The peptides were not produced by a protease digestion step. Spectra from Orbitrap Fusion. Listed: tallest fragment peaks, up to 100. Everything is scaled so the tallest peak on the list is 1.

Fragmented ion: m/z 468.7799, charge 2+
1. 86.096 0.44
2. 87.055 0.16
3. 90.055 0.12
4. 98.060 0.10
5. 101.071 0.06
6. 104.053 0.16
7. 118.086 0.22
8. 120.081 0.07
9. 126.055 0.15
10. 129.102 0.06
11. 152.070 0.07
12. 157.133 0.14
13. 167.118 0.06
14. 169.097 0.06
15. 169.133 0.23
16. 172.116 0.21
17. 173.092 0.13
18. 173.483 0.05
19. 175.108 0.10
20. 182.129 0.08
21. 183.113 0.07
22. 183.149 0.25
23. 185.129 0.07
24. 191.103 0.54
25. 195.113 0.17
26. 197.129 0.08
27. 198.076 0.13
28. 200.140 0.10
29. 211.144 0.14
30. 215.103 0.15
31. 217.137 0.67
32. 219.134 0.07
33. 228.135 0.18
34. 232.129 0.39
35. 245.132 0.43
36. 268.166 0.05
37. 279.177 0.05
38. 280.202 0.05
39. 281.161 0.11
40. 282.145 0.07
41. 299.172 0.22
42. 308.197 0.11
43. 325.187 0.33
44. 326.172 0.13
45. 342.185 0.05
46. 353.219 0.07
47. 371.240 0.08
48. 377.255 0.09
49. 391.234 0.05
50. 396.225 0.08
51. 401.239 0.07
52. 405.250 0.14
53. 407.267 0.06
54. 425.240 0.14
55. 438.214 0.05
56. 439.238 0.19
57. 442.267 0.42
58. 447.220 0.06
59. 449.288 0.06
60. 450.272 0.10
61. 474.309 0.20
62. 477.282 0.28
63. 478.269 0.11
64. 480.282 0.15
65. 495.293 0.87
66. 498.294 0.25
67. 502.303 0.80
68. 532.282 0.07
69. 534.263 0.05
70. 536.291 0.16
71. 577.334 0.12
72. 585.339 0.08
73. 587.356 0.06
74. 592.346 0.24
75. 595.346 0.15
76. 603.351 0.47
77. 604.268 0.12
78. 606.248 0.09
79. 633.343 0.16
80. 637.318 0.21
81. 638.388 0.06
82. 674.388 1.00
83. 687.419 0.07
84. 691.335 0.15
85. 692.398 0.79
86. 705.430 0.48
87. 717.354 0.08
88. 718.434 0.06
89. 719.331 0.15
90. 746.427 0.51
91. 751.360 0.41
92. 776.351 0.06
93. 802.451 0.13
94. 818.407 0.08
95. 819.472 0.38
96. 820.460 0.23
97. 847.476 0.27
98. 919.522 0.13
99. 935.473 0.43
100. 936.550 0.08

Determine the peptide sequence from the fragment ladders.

Precursor (2+) at m/z 468.7799: neutral mass 935.545 Da.

In the y series, reading runs from the C-terminus and begins at water plus a proton (19.018):
y1 118.086: +99.068 = V
y2 232.129: +114.043 = N
y4 442.267: +210.138 = a gap consistent with L/I + P
y6 638.388: +196.121 = a gap consistent with P + V
Gap between the last y ion and the whole peptide (MH+): 298.16 = an unresolved gap

With a proton (1.007) as the starting point, the b ladder from the N-terminus reads:
b2 228.135: +227.128 = a gap consistent with A + R, or L/I + N, or Q + V
b3 299.172: +71.037 = A
b4 396.225: +97.053 = P
b5 495.293: +99.068 = V
b6 592.346: +97.053 = P
b7 705.430: +113.084 = L/I
b8 819.472: +114.042 = N
Last b ion to MH+ minus water: 99.07 = V

Partial sequence: <gap 227.128>APVPLNV. L stands for leucine or isoleucine, which have the same mass.

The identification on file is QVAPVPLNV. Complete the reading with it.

227.128: QV, 227.127 by calculation
The peptide's calculated mass is 935.544 Da.

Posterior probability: 99%
Fragment matches:
- b5, 495.293
- y7-NH3, 692.398
- b7, 705.430
- imm(L/I), 86.096
- y4, 442.267
- y2, 232.129
- b8, 819.472
- internal PLN, 325.187
- b5-H2O, 477.282
- b6, 592.346
- b3, 299.172
- y1, 118.086
- b2, 228.135
- imm(N), 87.055
- y2-NH3, 215.103
- y4-NH3, 425.240
- b8-NH3, 802.451
- b5-NH3, 478.269
- b3-H2O, 281.161
- a2, 200.140
- b4, 396.225
- prec, 936.550
- b7-H2O, 687.419
- b3-NH3, 282.145
- internal PVPL, 407.267
- a1, 101.071
- y6, 638.388
- internal VAP, 268.166